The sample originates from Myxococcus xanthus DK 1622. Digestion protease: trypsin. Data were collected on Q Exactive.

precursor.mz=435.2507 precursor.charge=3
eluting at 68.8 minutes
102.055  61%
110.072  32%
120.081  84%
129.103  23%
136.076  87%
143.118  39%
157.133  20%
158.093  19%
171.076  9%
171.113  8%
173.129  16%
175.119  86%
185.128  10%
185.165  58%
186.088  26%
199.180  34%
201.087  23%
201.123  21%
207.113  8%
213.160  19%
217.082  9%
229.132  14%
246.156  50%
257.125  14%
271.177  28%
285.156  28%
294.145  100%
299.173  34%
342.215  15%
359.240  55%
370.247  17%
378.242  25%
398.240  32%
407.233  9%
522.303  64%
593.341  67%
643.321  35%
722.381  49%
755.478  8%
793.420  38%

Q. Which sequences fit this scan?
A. VIGGAIAEAYLAR (confident, 99%)

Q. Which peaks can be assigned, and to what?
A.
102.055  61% immonium E
110.072  32% unknown
120.081  84% unknown
129.103  23% unknown
136.076  87% immonium Y
143.118  39% IG-CO internal
157.133  20% AI-CO internal
158.093  19% y1-NH3
171.076  9% unknown
171.113  8% IG internal
173.129  16% unknown
175.119  86% y1
185.128  10% AI internal
185.165  58% a2
186.088  26% GGA internal
199.180  34% unknown
201.087  23% AE internal
201.123  21% unknown
207.113  8% unknown
213.160  19% b2
217.082  9% unknown
229.132  14% y2-NH3
246.156  50% y2
257.125  14% unknown
271.177  28% unknown
285.156  28% unknown
294.145  100% unknown
299.173  34% IGGA internal
342.215  15% y3-NH3
359.240  55% y3
370.247  17% a5
378.242  25% unknown
398.240  32% b5
407.233  9% unknown
522.303  64% y4
593.341  67% y5
643.321  35% unknown
722.381  49% y6
755.478  8% unknown
793.420  38% y7

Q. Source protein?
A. Chorismate synthase (aroC, Q1D6K7), residues 133 to 145.

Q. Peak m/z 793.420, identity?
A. The identity of the m/z 793.420 peak is y7: the last 7 residues (AEAYLAR), charge 1+.

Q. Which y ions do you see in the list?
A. y1, y2, y3, y4, y5, y6 and y7.

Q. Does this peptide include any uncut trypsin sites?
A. There are none.